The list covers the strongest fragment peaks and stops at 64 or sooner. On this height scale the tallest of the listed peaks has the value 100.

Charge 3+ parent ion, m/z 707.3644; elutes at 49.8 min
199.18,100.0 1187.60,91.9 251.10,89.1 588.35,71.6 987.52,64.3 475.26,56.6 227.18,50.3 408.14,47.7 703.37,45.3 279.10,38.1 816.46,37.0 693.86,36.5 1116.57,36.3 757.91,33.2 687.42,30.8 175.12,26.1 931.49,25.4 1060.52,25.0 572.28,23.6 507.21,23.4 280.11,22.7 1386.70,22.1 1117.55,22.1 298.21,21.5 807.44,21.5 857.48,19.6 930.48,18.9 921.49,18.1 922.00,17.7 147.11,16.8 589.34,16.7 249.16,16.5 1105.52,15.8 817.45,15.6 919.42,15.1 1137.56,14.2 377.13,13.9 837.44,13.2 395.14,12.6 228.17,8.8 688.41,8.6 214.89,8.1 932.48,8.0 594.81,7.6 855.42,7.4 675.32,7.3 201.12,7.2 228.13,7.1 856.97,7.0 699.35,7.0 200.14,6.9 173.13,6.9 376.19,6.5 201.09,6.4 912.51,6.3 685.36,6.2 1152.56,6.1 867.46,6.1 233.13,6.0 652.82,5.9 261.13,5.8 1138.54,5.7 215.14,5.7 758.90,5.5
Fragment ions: 175.12 -> y1+, 376.19 -> y3+, 475.26 -> y4+, 588.35 -> y5+, 703.37 -> y6+, 816.46 -> y7+, 931.49 -> y8+, 1060.52 -> y9+, 594.81 -> y10++, 1386.70 -> y12+, 693.86 -> y12++, 757.91 -> y13++, 807.44 -> y14++, 856.97 -> y15++, 921.49 -> y16++, 279.10 -> b2+, 408.14 -> b3+, 507.21 -> b4+, 932.48 -> b8+, 652.82 -> b11++, 685.36 -> y6-H2O+, 912.51 -> y16-H2O++, 251.10 -> a2+, 228.17 -> int. VK
Ranked matches:
#1 DYEVVKPTKEDIDIVNSR	99%
Modified residues: none | Chemical formula: C92H150N24O33 | Theoretical neutral mass: 2119.0797 Da | Precursor mass error: -3.9 ppm | Explained intensity: 46% | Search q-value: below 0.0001 | Taxon: Nasonia vitripennis | Neutral mass: 2119.071 Da | Residues whose order the peaks leave open: D1-Y2, P7-T8, N16-S17
Further peaks fit a co-eluting peptide: LIAEGNEVISNVR/2 at m/z 707.39, with 227.18 -> b2+, 298.21 -> b3+, 987.52 -> y9+, 1116.57 -> y10+, 1187.60 -> y11+

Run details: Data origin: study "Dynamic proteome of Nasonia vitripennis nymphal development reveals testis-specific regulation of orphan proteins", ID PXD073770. The material is from Nasonia vitripennis. The proteins were cleaved with trypsin. Spectra from Q Exactive HF.